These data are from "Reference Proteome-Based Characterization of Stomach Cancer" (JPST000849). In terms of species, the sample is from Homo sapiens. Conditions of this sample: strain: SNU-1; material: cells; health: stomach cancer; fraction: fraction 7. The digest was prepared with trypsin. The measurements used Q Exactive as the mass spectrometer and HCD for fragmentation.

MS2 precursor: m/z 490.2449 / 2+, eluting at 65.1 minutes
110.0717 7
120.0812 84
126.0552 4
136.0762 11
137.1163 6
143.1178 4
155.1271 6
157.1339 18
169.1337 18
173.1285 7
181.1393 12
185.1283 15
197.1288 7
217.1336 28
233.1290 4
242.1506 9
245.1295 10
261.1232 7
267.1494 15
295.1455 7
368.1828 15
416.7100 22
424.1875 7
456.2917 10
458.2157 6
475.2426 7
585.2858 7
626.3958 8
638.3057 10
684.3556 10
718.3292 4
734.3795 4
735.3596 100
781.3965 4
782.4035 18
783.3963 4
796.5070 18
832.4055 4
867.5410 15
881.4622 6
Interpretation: FPPYYMR[Label:13C(6)] [99%]
Mods: a heavy SILAC label on R7; Monoisotopic mass: 978.4729 Da; Precursor mass error: +2.4 ppm; Matched intensity: 60%; Cleavages seen: 5 of 6; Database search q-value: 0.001; Stretches of unproven order: Y5-M6
Annotation:
- 120.0812: imm(F)
- 136.0762: imm(Y)
- 181.1393: y1
- 217.1336: a2
- 233.1290: int PY-CO
- 245.1295: b2
- 261.1232: int PY
- 368.1828: y5++
- 416.7100: y6++
- 424.1875: int PYY
- 458.2157: y3-NH3
- 475.2426: y3
- 638.3057: y4
- 718.3292: y5-NH3
- 735.3596: y5
- 832.4055: y6